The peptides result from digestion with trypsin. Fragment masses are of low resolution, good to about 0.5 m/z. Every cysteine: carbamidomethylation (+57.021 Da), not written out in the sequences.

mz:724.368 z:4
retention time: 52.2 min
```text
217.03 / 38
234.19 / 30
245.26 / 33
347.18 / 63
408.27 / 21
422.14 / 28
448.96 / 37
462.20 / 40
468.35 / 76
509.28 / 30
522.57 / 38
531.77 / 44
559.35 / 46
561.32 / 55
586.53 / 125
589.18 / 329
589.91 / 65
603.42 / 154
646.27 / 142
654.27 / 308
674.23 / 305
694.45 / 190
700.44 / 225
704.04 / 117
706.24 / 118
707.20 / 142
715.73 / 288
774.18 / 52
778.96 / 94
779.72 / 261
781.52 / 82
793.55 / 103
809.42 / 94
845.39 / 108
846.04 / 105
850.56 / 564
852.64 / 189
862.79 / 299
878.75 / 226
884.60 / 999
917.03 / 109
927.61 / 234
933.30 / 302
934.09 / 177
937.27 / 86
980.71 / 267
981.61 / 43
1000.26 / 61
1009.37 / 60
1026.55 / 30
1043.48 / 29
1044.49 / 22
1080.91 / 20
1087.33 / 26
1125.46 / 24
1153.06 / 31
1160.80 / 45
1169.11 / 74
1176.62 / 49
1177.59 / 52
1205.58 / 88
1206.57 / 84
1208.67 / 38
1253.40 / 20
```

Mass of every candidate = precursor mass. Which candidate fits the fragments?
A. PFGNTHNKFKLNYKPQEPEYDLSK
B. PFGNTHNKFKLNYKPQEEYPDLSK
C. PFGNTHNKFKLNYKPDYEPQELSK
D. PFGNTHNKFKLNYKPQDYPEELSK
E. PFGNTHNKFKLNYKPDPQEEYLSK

PFGNTHNKFKLNYKPQEEYPDLSK, listed as B. Tally of matched b and y ions: 21 for A, 24 for B, 19 for C, 20 for D and 19 for E.

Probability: 99%
Identified fragments: 234.19 [y2+], 245.26 [b2+], 347.18 [y3+], 448.96 [b8++], 462.20 [y4+], 559.35 [y5+], 586.53 [b10++], 603.42 [y10++], 654.27 [b6+], 779.72 [b19+++], 781.52 [b13++], 793.55 [y19+++], 845.39 [b14++], 850.56 [b21+++], 862.79 [y14++], 884.60 [y22+++], 917.03 [b23+++], 933.30 [y23+++], 1000.26 [y16++], 1026.55 [b9-NH3+], 1043.48 [b9+], 1044.49 [b9+ M+1], 1087.33 [b18++], 1205.58 [y10+], 1206.57 [y10+ M+1]